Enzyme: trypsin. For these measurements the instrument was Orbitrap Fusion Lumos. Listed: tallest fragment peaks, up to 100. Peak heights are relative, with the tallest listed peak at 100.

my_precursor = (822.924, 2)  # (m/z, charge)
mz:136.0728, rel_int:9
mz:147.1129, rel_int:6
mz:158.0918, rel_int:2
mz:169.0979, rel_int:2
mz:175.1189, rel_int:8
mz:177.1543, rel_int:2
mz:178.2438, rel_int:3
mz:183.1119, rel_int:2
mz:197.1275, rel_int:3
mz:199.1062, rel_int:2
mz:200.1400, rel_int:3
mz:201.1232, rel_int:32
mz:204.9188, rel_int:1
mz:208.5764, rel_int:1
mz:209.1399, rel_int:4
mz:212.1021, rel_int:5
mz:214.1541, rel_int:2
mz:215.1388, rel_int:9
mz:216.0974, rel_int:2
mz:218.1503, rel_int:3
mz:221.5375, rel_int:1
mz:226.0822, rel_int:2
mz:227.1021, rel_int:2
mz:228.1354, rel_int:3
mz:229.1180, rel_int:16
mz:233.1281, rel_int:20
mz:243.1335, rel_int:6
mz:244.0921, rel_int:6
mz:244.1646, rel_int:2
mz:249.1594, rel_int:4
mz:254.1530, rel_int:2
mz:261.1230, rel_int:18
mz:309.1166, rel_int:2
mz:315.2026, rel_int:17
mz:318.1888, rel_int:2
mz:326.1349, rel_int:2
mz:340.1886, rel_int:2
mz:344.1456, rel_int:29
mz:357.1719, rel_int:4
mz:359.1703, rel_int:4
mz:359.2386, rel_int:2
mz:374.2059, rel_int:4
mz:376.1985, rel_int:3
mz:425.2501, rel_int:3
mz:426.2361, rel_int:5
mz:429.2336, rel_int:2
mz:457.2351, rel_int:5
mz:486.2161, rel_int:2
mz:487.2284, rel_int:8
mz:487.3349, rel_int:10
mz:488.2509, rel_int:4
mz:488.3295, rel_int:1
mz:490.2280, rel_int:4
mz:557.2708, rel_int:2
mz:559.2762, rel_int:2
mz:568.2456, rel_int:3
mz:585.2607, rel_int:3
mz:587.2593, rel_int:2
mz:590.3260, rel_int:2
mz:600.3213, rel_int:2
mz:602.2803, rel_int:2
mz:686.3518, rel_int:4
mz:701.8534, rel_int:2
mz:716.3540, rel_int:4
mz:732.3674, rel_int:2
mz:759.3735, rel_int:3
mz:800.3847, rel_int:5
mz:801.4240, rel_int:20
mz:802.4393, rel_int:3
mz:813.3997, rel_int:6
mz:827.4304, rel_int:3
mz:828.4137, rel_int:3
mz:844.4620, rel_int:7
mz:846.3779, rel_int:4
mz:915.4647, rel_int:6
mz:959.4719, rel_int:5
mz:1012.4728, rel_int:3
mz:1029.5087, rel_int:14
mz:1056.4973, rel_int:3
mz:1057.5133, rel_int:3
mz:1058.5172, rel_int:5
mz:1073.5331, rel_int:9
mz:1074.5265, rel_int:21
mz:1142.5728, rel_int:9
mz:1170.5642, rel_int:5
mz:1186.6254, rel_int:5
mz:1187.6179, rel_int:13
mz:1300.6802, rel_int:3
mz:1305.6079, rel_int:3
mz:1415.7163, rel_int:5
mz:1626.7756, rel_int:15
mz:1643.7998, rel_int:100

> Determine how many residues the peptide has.
Residues: 14.

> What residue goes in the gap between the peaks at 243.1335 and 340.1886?
The residue mass of proline (P) is 97.0528, which matches the gap of 97.0551.

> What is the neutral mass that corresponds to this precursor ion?
1643.833 Da [(m/z − 1.00728) × 2].

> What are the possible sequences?
LEPYINNPNFQPAK (0.99)

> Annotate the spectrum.
201.1232: y2-NH3; 801.4240: y7; 315.2026: y3; 1029.5087: y9; 136.0728: immonium Y; 215.1388: a2; 487.2284: int PNFQ; 147.1129: y1; 915.4647: y8; 243.1335: b2; 426.2361: y4-NH3; 488.2509: int PYIN; 359.1703: int PNF; 374.2059: int PYI; 218.1503: y2; 425.2501: y4-H2O; 200.1400: y2-H2O; 1012.4728: y9-NH3; 701.8534: y12++; 590.3260: y5; 340.1886: b3
Likely interfering peptide: DIDILNDQNDALRK, 2+, precursor 821.92. Ions: 229.1180: b2; 344.1456: b3; 487.3349: y4; 844.4620: y7; 1073.5331: y9